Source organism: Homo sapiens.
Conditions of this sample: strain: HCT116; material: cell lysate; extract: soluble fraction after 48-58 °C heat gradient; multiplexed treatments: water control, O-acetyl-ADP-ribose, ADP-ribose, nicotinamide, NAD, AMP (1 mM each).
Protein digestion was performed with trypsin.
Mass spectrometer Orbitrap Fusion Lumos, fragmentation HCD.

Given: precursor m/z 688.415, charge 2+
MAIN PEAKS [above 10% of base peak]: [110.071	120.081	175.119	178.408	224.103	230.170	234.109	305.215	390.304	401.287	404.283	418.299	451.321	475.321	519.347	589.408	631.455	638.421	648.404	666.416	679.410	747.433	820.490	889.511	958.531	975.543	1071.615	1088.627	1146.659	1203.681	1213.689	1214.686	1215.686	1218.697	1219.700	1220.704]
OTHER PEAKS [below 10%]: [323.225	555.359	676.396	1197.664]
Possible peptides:
  [TMTpro]-LGGGSALDLLR, 0.99
Modified residues: a TMTpro tag on the N-terminus
Formula: C54[13C]7H107N15[15N]2O18
Matched intensity: 31%
Taxon: Homo sapiens
Measured neutral mass: 1374.815 Da
Cleavage: one end was not made by the enzyme
Residues whose order the peaks leave open: G3-S5, L7-D8
Explained peaks:
y1: 175.12
y3: 401.29
y10: 958.53
b1: 418.30
b2: 475.32
b5: 676.40
b6: 747.43
b8: 975.54
b9: 1088.63
a1: 390.30
a5: 648.40
precursor-H2O 2+: 679.41
tag ion: 305.22